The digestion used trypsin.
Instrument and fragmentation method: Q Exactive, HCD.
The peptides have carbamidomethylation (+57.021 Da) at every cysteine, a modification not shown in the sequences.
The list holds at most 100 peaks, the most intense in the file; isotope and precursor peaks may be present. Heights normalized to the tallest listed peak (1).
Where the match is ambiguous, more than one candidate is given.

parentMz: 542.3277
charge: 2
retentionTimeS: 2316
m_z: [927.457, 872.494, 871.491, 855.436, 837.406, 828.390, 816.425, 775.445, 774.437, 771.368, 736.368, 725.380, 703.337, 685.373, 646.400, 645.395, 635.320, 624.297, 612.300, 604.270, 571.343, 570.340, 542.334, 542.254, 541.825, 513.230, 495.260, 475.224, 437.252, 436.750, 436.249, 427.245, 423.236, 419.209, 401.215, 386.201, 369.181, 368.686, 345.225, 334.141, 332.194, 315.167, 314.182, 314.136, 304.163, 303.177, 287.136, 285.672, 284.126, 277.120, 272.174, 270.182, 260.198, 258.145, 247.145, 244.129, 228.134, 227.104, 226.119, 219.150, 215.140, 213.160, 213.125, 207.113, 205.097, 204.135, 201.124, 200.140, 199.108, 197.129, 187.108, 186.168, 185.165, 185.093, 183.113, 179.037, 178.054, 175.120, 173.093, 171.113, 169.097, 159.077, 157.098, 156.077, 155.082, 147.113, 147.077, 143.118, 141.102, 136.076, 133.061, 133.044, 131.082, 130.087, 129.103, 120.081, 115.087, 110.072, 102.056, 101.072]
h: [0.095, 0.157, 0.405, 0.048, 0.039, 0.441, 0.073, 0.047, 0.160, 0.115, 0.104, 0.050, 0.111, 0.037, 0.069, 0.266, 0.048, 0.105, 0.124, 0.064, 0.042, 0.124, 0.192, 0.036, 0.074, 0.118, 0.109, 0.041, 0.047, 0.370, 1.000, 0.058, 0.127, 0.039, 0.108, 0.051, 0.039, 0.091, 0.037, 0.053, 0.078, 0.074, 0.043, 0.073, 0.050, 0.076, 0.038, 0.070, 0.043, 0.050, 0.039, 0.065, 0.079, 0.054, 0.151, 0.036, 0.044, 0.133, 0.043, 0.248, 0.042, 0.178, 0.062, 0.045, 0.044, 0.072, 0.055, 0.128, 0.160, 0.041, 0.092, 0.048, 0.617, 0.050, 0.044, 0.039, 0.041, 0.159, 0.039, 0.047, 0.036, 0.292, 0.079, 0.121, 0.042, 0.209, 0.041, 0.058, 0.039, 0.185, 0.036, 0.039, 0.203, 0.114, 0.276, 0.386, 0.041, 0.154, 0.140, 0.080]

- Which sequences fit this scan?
  1. VIPESQAVLK - high

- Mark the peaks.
  101.072: imm Q
102.056: imm E
129.103: y1-H2O
130.087: y1-NH3
147.113: y1
185.165: a2
186.168: a2 isotope
213.160: b2
260.198: y2
287.136: internal SQA
314.136: internal PES
427.245: y8-H2O++
436.249: y8++
436.750: y8++ isotope
437.252: y8++ 2nd isotope
513.230: internal PESQA
612.300: internal PESQAV
645.395: y6
646.400: y6 isotope
725.380: b7
774.437: y7
775.445: y7 isotope
871.491: y8
872.494: y8 isotope